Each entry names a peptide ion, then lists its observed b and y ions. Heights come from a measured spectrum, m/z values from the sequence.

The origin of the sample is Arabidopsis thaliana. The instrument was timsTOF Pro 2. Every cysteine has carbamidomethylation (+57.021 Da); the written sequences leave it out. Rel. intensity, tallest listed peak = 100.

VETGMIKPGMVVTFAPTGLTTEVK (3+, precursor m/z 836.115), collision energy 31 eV
229.118: 65 <b2+> | 330.166: 30 <b3+> | 473.266: 43 <y9++> | 572.299: 83 <b11++> |
582.319: 49 <y11++> | 621.833: 39 <b12++> | 631.312: 56 <b6+> | 672.357: 55 <b13++> |
731.911: 100 <y14++> | 745.891: 33 <b14++> | 747.425: 49 <y7+> | 759.407: 23 <b7+> |
781.409: 70 <b15++> | 848.472: 44 <y8+> | 880.460: 42 <b17++> | 908.970: 52 <b18++> |
945.525: 74 <y9+> | 995.058: 40 <y19++> | 1016.562: 55 <y10+> | 1044.522: 13 <b10+> |
1139.613: 39 <y22++> | 1143.590: 37 <b11+> | 1163.631: 24 <y11+> | 1242.658: 36 <b12+> |
1264.678: 43 <y12+>

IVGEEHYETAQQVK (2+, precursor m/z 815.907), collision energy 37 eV
374.240: 83 <y3+> | 502.298: 100 <y4+> | 665.325: 17 <b6+> | 803.426: 58 <y7+> |
828.389: 64 <b7+> | 957.431: 52 <b8+> | 966.489: 35 <y8+> | 1058.479: 89 <b9+> |
1103.548: 53 <y9+> | 1129.516: 21 <b10+> | 1257.575: 63 <b11+> | 1385.633: 32 <b12+> |
1484.702: 50 <b13+>

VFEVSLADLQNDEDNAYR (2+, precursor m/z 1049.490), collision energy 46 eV
376.187: 77 <b3+> | 562.287: 100 <b5+> | 675.371: 62 <b6+> | 746.408: 63 <b7+> |
996.402: 66 <y8+> | 1124.460: 60 <y9+> | 1237.544: 20 <y10+>

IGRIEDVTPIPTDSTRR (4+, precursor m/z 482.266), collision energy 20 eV
260.154: 46 <y4++> | 416.717: 17 <y7++> | 442.745: 63 <b8++> | 519.300: 42 <y4+> |
521.786: 100 <y9++> | 634.327: 38 <y5+> | 684.367: 31 <b6+> | 735.374: 40 <y6+> |
783.436: 22 <b7+> | 884.484: 60 <b8+>

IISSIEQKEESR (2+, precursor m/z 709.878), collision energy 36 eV
643.366: 100 <b6+> | 648.331: 79 <y5+> | 776.390: 90 <y6+> | 905.432: 41 <y7+> |
1018.516: 45 <y8+> | 1028.562: 63 <b9+> | 1105.548: 57 <y9+> | 1157.605: 53 <b10+> |
1192.580: 86 <y10+> | 1305.664: 91 <y11+>

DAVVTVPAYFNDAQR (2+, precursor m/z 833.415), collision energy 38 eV
286.140: 100 <b3+> | 303.178: 92 <y2+> | 385.208: 35 <b4+> | 486.256: 57 <b5+> |
489.242: 42 <y4+> | 585.324: 35 <b6+> | 682.377: 58 <b7+> | 984.453: 68 <y8+> |
1081.506: 79 <y9+> | 1180.575: 25 <y10+> | 1281.622: 42 <y11+> | 1380.691: 69 <y12+>